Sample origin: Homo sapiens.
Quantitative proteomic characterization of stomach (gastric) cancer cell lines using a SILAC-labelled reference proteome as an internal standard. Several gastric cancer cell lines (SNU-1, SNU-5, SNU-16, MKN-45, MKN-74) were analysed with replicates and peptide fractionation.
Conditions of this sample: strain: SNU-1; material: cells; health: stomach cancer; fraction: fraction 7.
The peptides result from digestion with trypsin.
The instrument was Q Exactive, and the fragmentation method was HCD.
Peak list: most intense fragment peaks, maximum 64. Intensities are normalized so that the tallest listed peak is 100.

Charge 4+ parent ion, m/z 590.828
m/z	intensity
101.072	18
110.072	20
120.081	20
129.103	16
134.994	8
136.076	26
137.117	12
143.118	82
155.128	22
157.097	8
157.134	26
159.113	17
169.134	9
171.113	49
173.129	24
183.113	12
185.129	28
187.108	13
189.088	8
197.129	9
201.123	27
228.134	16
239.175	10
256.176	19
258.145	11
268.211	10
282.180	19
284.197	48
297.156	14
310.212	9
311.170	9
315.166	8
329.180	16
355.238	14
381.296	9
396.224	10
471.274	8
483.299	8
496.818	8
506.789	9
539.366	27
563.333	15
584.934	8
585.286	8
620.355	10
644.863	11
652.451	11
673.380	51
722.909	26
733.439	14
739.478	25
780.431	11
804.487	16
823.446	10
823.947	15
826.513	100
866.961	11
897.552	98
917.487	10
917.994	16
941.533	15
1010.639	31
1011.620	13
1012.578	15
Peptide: ISVAGVTSSNVGYLAHAIHQVTK[Label:13C(6)15N(2)] (almost certain, 99%)
Modified residues: a heavy SILAC label on K23 | Share of listed intensity explained: 42% | Bonds covered: 17 of 22 | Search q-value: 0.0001 | Protein: Aspartate aminotransferase, mitochondrial (GOT2, P00505) | Species: Homo sapiens | Residues whose order the peaks leave open: I1-S2, V3-V6, S9-N10
Marked peaks:
101.072	18	Imm-Q
110.072	20	Imm-H
120.081	20	unknown
129.103	16	unknown
134.994	8	unknown
136.076	26	Imm-Y
137.117	12	y1-H2O+
143.118	82	unknown
155.128	22	y1+
157.097	8	unknown
157.134	26	unknown
159.113	17	unknown
169.134	9	unknown
171.113	49	unknown
173.129	24	a2+
183.113	12	b2-H2O+
185.129	28	unknown
187.108	13	unknown
189.088	8	unknown
197.129	9	unknown
201.123	27	b2+
228.134	16	int(VAG)
239.175	10	unknown
256.176	19	y2+
258.145	11	int(SVA)
268.211	10	unknown
282.180	19	b3-H2O+
284.197	48	unknown
297.156	14	unknown
310.212	9	unknown
311.170	9	int(QVT-H2O)
315.166	8	int(SVAG)
329.180	16	int(QVT)
355.238	14	y3+
381.296	9	unknown
396.224	10	unknown
471.274	8	y8++
483.299	8	y4+
496.818	8	unknown
506.789	9	y9++
539.366	27	unknown
563.333	15	y10++
584.934	8	unknown
585.286	8	unknown
620.355	10	y5+
644.863	11	y11++
652.451	11	unknown
673.380	51	y12++
722.909	26	y13++
733.439	14	y6+
739.478	25	unknown
780.431	11	unknown
804.487	16	y7+
823.446	10	y15++
823.947	15	y15++ M+1
826.513	100	unknown
866.961	11	y16++
897.552	98	unknown
917.487	10	y17++
917.994	16	y17++ M+1
941.533	15	y8+
1010.639	31	unknown
1011.620	13	unknown
1012.578	15	y9+